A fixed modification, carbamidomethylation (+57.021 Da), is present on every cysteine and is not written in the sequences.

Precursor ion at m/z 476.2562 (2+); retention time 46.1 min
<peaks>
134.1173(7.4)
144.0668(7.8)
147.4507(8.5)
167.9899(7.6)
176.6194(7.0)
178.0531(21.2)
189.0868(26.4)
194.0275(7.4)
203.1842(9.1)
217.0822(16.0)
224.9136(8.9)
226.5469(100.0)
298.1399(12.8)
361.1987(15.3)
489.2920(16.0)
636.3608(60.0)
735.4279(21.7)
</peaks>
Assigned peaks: 361.1987 [y2] | 489.2920 [y3] | 636.3608 [y4] | 735.4279 [y5] | 217.0822 [b2] | 298.1399 [b3-H2O] | 189.0868 [a2]
Candidate: DTVFKWR
P(correct): 0.99
Not ruled out: none in contention
Molecular formula: C45H66N12O11
Theoretical neutral mass: 950.4974 Da
Mass error: +0.5 ppm
Share of listed intensity explained: 48%
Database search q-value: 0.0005
Protein: Ig-like domain-containing protein (SAMN02745226_01889, A0A1M7TDV6)
Protein's organism: Fervidobacterium gondwanense
Observed mass: 950.498 Da

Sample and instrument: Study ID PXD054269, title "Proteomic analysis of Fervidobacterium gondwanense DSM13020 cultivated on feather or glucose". Sample organism: Fervidobacterium gondwanense DSM 13020. Conditions of this sample: strain: DSM 13020; genome: CP126501. Peptides were generated by digestion with trypsin. MS used: Orbitrap Exploris 480.